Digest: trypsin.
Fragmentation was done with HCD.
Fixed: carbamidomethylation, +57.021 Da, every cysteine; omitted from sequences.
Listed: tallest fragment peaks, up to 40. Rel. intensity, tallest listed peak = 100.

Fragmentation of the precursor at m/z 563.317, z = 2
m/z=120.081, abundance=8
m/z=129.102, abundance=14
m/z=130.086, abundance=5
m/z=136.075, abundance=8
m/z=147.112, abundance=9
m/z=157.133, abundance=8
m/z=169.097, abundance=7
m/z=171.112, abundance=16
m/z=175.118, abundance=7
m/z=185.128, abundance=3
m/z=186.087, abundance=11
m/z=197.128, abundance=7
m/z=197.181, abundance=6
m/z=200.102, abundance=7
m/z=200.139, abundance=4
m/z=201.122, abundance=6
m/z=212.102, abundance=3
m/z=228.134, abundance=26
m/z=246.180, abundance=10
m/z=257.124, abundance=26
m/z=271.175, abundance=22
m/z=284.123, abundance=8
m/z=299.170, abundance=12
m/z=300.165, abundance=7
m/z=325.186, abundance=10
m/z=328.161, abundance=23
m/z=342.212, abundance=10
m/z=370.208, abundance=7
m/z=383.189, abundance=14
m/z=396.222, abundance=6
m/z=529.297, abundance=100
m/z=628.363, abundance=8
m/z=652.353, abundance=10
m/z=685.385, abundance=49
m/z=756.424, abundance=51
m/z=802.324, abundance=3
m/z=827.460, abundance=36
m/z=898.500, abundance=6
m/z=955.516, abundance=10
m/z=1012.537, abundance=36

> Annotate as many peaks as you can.
y1-H2O = 129.102; y1-NH3 = 130.086; y1 = 147.112; b2 = 171.112; int GGA = 186.087; int VP = 197.128; int GAA = 200.102; a3 = 200.139; b3 = 228.134; y2 = 246.180; int GGAA = 257.124; a4 = 271.175; int PGE = 284.123; b4 = 299.170; int AGVP = 325.186; a5 = 342.212; b5 = 370.208; int VPGE = 383.189; y5 = 529.297; y6 = 628.363; y7 = 685.385; y8 = 756.424; y9 = 827.460; y10 = 898.500; y11 = 955.516; y12 = 1012.537

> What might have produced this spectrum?
IGGAAAGVPGEVK [very strong]

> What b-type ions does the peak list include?
b2, b3, b4 and b5.

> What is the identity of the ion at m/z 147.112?
The peak at m/z 147.112 is the ion y1, which here means the last residue (K), charge 1+.